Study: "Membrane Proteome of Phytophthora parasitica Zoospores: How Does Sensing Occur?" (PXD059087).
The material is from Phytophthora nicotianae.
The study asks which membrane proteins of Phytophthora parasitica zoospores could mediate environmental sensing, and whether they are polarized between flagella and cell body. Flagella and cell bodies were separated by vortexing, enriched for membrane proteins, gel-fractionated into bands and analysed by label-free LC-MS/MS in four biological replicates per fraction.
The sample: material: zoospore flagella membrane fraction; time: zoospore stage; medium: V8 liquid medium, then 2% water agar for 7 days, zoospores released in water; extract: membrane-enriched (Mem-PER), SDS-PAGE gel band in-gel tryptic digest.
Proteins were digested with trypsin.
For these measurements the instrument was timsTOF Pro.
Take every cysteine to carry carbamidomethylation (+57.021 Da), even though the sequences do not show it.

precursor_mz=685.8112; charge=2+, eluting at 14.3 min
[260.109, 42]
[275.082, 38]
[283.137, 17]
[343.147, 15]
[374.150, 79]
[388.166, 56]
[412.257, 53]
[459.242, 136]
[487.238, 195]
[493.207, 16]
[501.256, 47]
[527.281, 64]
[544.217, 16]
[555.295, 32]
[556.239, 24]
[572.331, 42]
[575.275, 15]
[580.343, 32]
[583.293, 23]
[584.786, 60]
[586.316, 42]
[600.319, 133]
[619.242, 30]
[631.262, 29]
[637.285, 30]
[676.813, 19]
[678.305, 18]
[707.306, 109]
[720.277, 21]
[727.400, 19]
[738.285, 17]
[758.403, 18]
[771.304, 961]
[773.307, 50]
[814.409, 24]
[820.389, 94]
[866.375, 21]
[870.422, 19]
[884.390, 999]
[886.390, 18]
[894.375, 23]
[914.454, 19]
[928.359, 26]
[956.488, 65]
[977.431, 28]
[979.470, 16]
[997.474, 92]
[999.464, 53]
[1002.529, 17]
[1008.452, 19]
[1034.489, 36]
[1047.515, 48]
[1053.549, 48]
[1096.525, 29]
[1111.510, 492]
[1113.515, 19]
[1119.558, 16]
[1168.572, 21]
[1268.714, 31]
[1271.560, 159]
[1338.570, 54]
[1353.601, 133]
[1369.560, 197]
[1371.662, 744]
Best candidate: VCNIISECM[Oxidation]TK (prob. 99%)
PTMs: oxidation on M9; Precursor error: +2.8 ppm; Backbone bonds with an ion: 5 of 10; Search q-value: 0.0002; Stretches of unproven order: S6-K11
Peak labels: b2 at 260.109; internal-CN at 275.082; b3 at 374.150; internal-CNI at 388.166; a4 at 459.242; b4 at 487.238; b5-NH3 at 583.293; b5 at 600.319; prec-H2O(2+) at 676.813; y6-CH4SO at 707.306; y6 at 771.304; y7-CH4SO at 820.389; y7-H2O at 866.375; y7 at 884.390; y8-H2O at 979.470; y8 at 997.474; y9-CH4SO at 1047.515; y9 at 1111.510; y10 at 1271.560